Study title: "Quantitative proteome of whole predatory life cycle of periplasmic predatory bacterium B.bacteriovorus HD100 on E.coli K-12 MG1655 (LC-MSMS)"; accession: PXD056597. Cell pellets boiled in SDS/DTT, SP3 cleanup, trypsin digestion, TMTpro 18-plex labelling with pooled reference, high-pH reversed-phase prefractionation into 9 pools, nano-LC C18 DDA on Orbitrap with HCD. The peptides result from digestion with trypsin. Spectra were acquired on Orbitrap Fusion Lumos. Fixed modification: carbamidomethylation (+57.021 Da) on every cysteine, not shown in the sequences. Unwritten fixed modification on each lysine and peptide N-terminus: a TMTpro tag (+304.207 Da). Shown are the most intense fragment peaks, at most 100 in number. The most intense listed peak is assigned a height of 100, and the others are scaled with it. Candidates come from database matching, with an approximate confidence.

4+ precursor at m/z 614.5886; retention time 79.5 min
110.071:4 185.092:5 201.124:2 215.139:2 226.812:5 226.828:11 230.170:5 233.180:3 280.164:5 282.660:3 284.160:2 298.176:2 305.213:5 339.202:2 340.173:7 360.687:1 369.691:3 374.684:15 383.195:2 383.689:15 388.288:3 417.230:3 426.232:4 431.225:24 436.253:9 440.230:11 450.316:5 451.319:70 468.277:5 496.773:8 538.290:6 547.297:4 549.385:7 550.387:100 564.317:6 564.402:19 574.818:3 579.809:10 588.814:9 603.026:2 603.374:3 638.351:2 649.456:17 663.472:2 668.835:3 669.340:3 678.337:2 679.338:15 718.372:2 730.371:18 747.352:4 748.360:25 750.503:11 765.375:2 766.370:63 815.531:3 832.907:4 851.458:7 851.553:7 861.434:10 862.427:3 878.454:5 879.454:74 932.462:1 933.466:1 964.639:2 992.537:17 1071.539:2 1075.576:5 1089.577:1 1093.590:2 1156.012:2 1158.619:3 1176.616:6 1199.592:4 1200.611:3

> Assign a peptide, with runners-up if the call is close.
YFDMPLQHVNDQVLK (confidence 99%)

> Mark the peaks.
imm. H 110.071, intact tag 305.213, y1 451.319, b1 468.277, y2 564.402, y3 663.472, b8^2+ 668.835, b8^2+ isotope 669.340, b9^2+ 718.372, b3 730.371, b11^2+ 832.907, b6 1071.539
Probably co-isolated: MQDSILTTVVK, charge 3, m/z 615.03; its peaks: y2 550.387, y3 649.456, b3 679.338, y4 750.503, b4 766.370, y5 851.553, b5 879.454, y6 964.639, b6 992.537, b7 1093.590